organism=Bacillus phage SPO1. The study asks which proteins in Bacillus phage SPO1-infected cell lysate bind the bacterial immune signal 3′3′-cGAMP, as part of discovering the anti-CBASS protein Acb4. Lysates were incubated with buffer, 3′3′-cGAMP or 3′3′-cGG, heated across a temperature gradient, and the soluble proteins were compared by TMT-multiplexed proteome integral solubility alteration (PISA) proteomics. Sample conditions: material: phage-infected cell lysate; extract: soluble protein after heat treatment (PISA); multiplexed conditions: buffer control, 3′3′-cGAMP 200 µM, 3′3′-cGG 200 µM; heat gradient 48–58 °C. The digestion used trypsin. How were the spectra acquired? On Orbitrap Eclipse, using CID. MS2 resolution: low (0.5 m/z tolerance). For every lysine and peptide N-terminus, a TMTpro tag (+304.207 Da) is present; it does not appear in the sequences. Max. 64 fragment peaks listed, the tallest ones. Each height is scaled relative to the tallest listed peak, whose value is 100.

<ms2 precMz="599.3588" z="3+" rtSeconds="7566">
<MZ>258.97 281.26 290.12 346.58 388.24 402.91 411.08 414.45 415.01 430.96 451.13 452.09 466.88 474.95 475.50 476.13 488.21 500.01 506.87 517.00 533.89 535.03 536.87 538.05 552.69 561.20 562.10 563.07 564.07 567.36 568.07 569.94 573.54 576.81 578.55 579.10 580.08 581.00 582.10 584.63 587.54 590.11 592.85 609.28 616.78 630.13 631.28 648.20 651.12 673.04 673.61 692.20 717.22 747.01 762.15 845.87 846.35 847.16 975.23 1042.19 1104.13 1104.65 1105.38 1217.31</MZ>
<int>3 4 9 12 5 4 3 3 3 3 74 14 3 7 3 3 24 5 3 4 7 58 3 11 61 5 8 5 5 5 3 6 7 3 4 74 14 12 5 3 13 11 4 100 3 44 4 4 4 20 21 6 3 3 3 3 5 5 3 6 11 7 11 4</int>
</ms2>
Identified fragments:
- y1+ +K, 451.13
- y2+ +Q, 579.10
- y2++, 290.12
- y3+ +I, 692.20
- y3++, 346.58
- y5++ +EE, 475.50
- b2+ +VL, 517.00
- b3+ +I, 630.13
- b4+ +S, 717.22
- b5+ +E, 846.35
- b6+ +E, 975.23
- b6++, 488.21
- b7+ +E, 1104.13
- b7++, 552.69
- b8+ +I, 1217.31
- b8++, 609.28
- b9++ +Q, 673.61
- y2-H2O+, 561.20
- y2-NH3+, 562.10
- y1+ isotope, 452.09
- y2+ isotope, 580.08
- b3+ isotope, 631.28
Top candidate: VLISEEEIQK
Probability: 99%
Runners-up: nothing close
Modifications: only the fixed ones
Elemental formula: C68[13C]14H140N14[15N]4O25
Calculated monoisotopic mass: 1795.0588 Da
Precursor error: -2.4 ppm
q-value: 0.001